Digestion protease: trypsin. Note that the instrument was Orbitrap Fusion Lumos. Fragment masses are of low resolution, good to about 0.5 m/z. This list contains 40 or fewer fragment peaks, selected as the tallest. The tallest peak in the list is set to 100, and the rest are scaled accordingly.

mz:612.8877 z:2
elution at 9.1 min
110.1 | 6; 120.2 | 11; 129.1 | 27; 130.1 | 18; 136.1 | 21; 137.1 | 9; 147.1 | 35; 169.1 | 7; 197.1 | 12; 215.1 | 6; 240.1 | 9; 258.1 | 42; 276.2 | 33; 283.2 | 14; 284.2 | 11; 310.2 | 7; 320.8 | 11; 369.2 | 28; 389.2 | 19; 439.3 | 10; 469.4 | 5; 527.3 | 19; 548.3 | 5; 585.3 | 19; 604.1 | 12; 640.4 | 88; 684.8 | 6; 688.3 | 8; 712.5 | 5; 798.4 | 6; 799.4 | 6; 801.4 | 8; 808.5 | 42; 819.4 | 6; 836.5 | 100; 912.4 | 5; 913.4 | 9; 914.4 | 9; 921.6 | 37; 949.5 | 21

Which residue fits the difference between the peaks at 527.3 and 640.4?
Gap 113.1: leucine or isoleucine (L/I), residue mass 113.1.

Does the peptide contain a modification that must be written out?
Modifications to report: none.

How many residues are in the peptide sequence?
It contains 11 residues.

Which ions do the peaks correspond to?
mz,ion
147.1,y1 +K
276.2,y2 +E
389.2,y3 +I
585.3,y5 +PV
527.3,b5
640.4,b6 +L
320.8,b6++
369.2,b7++ +P
836.5,b8 +V
949.5,b9 +I
258.1,y2-H2O
469.4,y9-H2O++
310.2,b3-NH3
819.4,b8-NH3
129.1,a1 or y1-H2O
604.1,precursor-H2O++

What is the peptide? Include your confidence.
RLGTVLPVIEK (high)